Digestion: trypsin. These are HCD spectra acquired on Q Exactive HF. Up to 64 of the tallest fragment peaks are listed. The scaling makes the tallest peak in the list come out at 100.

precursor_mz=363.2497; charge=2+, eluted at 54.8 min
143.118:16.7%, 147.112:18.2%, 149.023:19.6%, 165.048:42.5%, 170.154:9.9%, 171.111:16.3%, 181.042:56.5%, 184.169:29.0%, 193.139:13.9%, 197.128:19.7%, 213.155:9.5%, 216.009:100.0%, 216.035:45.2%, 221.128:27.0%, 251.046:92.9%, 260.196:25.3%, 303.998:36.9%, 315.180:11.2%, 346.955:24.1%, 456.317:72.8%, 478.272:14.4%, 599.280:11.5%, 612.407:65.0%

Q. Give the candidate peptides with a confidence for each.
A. IGVPVIK
Chance of being right: 98%

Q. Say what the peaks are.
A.
mz,ion
143.12,a2+
147.11,y1+
171.11,b2+
260.20,y2+
456.32,y4+
612.41,y6+

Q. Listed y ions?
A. y1, y2, y4 and y6.

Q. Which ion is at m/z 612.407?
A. It is y6+ at m/z 612.407: the last 6 residues (GVPVIK), charge 1+.